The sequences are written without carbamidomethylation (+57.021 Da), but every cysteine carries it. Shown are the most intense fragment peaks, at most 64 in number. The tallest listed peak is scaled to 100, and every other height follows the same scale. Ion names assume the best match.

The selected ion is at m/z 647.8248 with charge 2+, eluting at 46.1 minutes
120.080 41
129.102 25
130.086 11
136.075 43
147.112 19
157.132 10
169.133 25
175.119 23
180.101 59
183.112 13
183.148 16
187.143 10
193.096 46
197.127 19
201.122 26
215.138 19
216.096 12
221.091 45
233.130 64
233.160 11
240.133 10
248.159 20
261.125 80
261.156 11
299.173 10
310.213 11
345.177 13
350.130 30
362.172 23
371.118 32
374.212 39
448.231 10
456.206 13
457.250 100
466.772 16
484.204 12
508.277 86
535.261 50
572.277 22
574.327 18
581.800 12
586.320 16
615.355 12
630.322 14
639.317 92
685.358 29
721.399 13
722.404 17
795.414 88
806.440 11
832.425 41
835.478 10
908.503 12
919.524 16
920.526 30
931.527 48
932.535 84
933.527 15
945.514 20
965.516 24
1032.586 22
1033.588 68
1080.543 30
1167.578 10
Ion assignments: 457.250 is y4, 639.317 is precursor-NH3++, 193.096 is a2, 221.091 is b2, 136.075 is imm(Y), 120.080 is imm(F), 832.425 is y7, 350.130 is b3, 685.358 is y6, 175.119 is y1, 572.277 is y5, 945.514 is y8
Matches:
1. GYELFIDPANR - 99%
Intensity explained: 28%
Backbone bonds with an ion: 7 of 10
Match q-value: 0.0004
Residues the ladder does not order: G1-Y2, P8-N10

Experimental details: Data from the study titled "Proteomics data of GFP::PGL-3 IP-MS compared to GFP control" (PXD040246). Material from Caenorhabditis elegans was analysed. Recorded for this sample: material: embryos; treatment: heat stress (26 °C); extract: GFP-Trap immunoprecipitation. The sample was digested using trypsin. Instrument: Orbitrap Exploris 480, HCD.